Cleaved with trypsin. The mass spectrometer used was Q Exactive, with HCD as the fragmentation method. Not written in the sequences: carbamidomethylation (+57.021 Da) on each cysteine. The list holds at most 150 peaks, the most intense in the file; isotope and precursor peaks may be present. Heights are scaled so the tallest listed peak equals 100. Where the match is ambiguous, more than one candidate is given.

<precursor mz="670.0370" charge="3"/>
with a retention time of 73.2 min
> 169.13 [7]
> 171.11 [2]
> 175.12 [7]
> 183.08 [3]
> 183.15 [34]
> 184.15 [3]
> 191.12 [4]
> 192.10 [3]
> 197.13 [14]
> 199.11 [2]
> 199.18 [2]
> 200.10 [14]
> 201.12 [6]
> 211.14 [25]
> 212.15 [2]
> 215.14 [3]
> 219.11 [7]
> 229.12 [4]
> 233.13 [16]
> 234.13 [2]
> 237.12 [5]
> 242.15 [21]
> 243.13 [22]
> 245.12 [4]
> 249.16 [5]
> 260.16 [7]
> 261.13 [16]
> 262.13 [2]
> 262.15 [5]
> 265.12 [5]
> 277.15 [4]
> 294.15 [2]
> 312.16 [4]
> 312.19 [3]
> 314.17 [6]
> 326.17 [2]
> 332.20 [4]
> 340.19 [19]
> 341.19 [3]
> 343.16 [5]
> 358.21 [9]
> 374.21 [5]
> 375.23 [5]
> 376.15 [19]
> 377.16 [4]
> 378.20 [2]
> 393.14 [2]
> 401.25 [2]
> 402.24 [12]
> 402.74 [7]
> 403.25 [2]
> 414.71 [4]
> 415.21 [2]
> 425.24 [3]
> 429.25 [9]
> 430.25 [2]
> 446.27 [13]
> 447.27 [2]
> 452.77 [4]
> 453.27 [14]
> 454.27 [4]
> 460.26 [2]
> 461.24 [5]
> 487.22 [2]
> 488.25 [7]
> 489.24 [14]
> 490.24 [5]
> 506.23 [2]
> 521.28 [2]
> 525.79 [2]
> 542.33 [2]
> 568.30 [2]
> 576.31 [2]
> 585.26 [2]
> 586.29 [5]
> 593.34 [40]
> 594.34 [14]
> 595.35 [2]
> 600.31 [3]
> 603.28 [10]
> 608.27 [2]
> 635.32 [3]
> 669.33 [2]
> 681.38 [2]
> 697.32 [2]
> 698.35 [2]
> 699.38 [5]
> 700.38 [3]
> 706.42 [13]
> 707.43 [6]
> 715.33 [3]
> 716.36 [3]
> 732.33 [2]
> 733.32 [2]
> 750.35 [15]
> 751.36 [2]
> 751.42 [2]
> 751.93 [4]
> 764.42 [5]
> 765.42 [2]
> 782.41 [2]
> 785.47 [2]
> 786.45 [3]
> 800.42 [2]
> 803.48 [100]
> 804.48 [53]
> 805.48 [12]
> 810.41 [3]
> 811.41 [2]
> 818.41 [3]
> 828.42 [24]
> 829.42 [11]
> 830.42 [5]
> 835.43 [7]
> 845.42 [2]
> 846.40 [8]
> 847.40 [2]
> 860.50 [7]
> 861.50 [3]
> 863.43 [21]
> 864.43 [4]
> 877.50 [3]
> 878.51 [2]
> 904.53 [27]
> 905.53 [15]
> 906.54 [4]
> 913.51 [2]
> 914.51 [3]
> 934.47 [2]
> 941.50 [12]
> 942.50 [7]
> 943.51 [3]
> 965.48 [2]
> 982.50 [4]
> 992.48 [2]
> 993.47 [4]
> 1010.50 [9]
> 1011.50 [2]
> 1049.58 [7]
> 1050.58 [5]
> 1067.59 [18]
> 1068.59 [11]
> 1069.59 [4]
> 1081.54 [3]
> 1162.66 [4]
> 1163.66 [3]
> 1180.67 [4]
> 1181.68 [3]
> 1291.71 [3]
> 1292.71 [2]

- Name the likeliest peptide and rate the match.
  M[Oxidation]LN[Deamidated]LPLELYTPIFAISR
Reliability: confident

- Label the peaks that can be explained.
  171.11 (int TP-CO) | 175.12 (y1) | 183.15 (int LP-CO) | 184.15 (int LP-CO+i) | 191.12 (int FA-CO) | 197.13 (b2-CH4SO) | 199.11 (int TP) | 201.12 (int IS) | 211.14 (int LP) | 212.15 (int LP+i) | 215.14 (int LE-CO) | 219.11 (int FA) | 229.12 (int LN[Deamidated]) | 233.13 (a2) | 234.13 (a2+i) | 237.12 (int YT-CO) | 243.13 (int LE) | 245.12 (y2-NH3) | 249.16 (int LY-CO) | 261.13 (b2) | 262.13 (b2+i) | 262.15 (y2) | 265.12 (int YT) | 277.15 (int LY) | 312.16 (b3-CH4SO) | 312.19 (int TPI) | 326.17 (int N[Deamidated]LP) | 332.20 (int IFA) | 340.19 (int PLE) | 341.19 (int PLE+i) | 358.21 (y3-NH3) | 375.23 (y3) | 376.15 (b3) | 377.16 (b3+i) | 378.20 (int LYT) | 402.24 (y7^2) | 402.74 (y7^2+i) | 403.25 (y7^2+2i) | 425.24 (b4-CH4SO) | 429.25 (y4-NH3) | 430.25 (y4-NH3+i) | 446.27 (y4) | 447.27 (y4+i) | 452.77 (y8^2) | 453.27 (int LPLE) | 454.27 (int LPLE+i) | 461.24 (a4) | 489.24 (b4) | 490.24 (b4+i) | 542.33 (int PIFAI) | 576.31 (y5-NH3) | 586.29 (b5) | 593.34 (y5) | 594.34 (y5+i) | 595.35 (y5+2i) | 699.38 (b6) | 706.42 (y6) | 707.43 (y6+i) | 751.42 (y13-H2O^2) | 751.93 (y13-H2O^2+i) | 764.42 (b7-CH4SO) | 765.42 (b7-CH4SO+i) | 785.47 (y7-H2O) | 786.45 (y7-NH3) | 800.42 (a7) | 803.48 (y7) | 804.48 (y7+i) | 805.48 (y7+2i) | 810.41 (b7-H2O) | 811.41 (b7-H2O+i) | 828.42 (b7) | 829.42 (b7+i) | 830.42 (b7+2i) | 877.50 (b8-CH4SO) | 878.51 (b8-CH4SO+i) | 904.53 (y8) | 905.53 (y8+i) | 906.54 (y8+2i) | 913.51 (a8) | 914.51 (a8+i) | 941.50 (b8) | 942.50 (b8+i) | 943.51 (b8+2i) | 1049.58 (y9-H2O) | 1050.58 (y9-H2O+i) | 1067.59 (y9) | 1068.59 (y9+i) | 1069.59 (y9+2i) | 1162.66 (y10-H2O) | 1163.66 (y10-H2O+i) | 1180.67 (y10) | 1181.68 (y10+i) | 1291.71 (y11-H2O) | 1292.71 (y11-H2O+i)